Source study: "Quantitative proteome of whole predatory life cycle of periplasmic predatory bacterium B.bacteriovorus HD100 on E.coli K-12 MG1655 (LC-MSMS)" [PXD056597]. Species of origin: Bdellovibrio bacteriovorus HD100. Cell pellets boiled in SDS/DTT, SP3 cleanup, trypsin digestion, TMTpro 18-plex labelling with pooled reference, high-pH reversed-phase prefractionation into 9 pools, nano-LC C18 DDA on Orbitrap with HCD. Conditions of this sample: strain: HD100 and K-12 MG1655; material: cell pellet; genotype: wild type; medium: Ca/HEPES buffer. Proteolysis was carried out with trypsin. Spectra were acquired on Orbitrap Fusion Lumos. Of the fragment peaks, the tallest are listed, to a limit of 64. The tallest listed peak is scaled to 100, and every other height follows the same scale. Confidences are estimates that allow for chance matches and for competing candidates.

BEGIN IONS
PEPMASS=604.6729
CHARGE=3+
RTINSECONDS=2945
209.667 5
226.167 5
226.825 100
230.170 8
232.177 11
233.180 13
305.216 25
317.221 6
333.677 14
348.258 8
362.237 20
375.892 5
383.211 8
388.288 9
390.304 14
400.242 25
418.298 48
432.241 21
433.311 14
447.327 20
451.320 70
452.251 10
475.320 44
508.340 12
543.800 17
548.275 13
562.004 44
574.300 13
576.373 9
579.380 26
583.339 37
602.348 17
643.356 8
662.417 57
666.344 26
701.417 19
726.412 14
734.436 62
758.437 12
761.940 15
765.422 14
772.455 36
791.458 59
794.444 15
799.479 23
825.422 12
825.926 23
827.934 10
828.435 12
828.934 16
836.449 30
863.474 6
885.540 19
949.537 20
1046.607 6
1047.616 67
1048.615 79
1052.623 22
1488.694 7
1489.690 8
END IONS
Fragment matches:
y1 +K(+304.21) 451.320
y1^2 226.167
y2 +Q 579.380
y3 +M(+15.99) 726.412
y4 +H 863.474
y4^2 432.241
b1 +(+304.21)-M(+15.99) 452.251
b3 +VD 666.344
b4 +V 765.422
b5 +A 836.449
b6 +L 949.537
b7^2 +H 543.800
y1-18 433.311
y3-64 662.417
y4-64 799.479
y4-64^2 400.242
b3-64 602.348
b4-64 701.417
b5-64 772.455
b6-64 885.540
prec-64^3 583.339
cleaved tag 305.216
Candidates, best first:
#1 (+304.21)-M(+15.99)VDVALHM(+15.99)QK(+304.21) [0.99]
Modifications: a TMTpro tag on the N-terminus, oxidation on M1, oxidation on M8 and a TMTpro tag on K10
Calculated monoisotopic mass: 1810.9931 Da
Precursor error: +2.1 ppm
Matched intensity: 38%
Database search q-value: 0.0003
From protein: Glyceraldehyde-3-phosphate dehydrogenase (gapdh, Q6MP20)
Location: 323-332
Taxon: Bdellovibrio bacteriovorus
Order taken from the database: V2-D3